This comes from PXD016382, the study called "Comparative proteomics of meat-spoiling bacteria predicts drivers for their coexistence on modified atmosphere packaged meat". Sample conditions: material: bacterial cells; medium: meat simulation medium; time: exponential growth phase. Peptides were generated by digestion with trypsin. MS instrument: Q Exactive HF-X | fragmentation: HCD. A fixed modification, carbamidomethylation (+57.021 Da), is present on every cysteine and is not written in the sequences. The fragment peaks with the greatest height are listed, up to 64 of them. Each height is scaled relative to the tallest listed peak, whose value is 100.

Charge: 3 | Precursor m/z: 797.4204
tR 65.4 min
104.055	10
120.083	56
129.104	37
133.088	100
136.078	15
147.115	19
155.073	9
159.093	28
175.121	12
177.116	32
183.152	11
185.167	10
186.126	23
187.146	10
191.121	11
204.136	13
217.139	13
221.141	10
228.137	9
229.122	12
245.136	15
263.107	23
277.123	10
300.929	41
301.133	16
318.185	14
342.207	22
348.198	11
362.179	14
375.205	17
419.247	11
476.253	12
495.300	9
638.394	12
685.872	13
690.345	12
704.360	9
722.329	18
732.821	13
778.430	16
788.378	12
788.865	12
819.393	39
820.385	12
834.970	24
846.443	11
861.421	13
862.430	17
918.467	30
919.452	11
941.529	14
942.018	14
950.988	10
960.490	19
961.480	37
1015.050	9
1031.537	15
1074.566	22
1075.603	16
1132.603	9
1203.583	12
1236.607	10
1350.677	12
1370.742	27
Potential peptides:
1. FDVM[Oxidation]NVIGKPLELVDDLTGNGK	high
Precursor error: +8.1 ppm
Backbone bonds with an ion: 14 of 21
Protein's organism: Carnobacterium divergens
Precursor neutral mass: 2389.239 Da
Explained peaks:
104.055	10 imm. M
120.083	56 imm. F
129.104	37 y1-H2O
133.088	100 ?
136.078	15 ?
147.115	19 y1
155.073	9 ?
159.093	28 ?
175.121	12 ?
177.116	32 ?
183.152	11 ?
185.167	10 ?
186.126	23 y2-H2O
187.146	10 ?
191.121	11 ?
204.136	13 y2
217.139	13 ?
221.141	10 ?
228.137	9 ?
229.122	12 ?
245.136	15 ?
263.107	23 b2
277.123	10 ?
300.929	41 ?
301.133	16 ?
318.185	14 y3
342.207	22 int(ELV)
348.198	11 ?
362.179	14 b3
375.205	17 y4
419.247	11 ?
476.253	12 y5
495.300	9 ?
638.394	12 ?
685.872	13 y13++
690.345	12 ?
704.360	9 y7
722.329	18 b6
732.821	13 ?
778.430	16 y15++
788.378	12 ?
788.865	12 ?
819.393	39 y8
820.385	12 ?
834.970	24 y16++
846.443	11 ?
861.421	13 ?
862.430	17 ?
918.467	30 y9
919.452	11 ?
941.529	14 y18++
942.018	14 ?
950.988	10 ?
960.490	19 ?
961.480	37 ?
1015.050	9 y19++
1031.537	15 ?
1074.566	22 ?
1075.603	16 ?
1132.603	9 ?
1203.583	12 ?
1236.607	10 ?
1350.677	12 ?
1370.742	27 y13